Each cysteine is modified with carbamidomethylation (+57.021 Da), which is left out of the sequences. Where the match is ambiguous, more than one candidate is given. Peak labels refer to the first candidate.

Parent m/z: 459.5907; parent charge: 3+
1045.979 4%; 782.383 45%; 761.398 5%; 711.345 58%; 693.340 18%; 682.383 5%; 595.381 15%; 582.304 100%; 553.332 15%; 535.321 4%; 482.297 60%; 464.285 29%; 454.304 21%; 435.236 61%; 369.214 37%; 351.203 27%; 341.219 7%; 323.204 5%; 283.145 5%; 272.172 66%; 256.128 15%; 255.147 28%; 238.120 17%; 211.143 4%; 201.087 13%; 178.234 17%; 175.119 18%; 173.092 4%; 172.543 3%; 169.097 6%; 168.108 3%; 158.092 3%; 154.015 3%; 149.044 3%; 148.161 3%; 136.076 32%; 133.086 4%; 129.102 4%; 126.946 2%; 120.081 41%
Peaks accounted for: 175.12 y1 +R; 272.17 y2 +P; 435.24 y3 +Y; 582.30 y4 +F; 711.35 y5 +E; 782.38 y6 +A; 211.14 b2 +IP; 369.21 b4 +AS; 482.30 b5 +I; 595.38 b6 +L; 158.09 y1-NH3; 255.15 y2-NH3; 283.15 y4-NH3²⁺; 693.34 y5-H2O; 351.20 b4-H2O; 464.29 b5-H2O; 341.22 a4; 454.30 a5; 169.10 int(PA); 173.09 int(AE-CO); 201.09 int(AE); 238.12 int(PAS-H2O); 256.13 int(PAS); 553.33 int(PASILA); 120.08 imm F; 136.08 imm Y
Peptide: IPASILAEFYPR - 99%
Modified residues: none; Precursor error: +0.2 ppm; Neutral mass: 1375.750 Da

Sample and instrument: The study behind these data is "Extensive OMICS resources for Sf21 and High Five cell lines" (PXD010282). The study covers Spodoptera frugiperda and Trichoplusia ni. Digestion of the proteins employed trypsin. Multiply charged fragments may be listed at their singly charged m/z, since the data were charge-deconvoluted.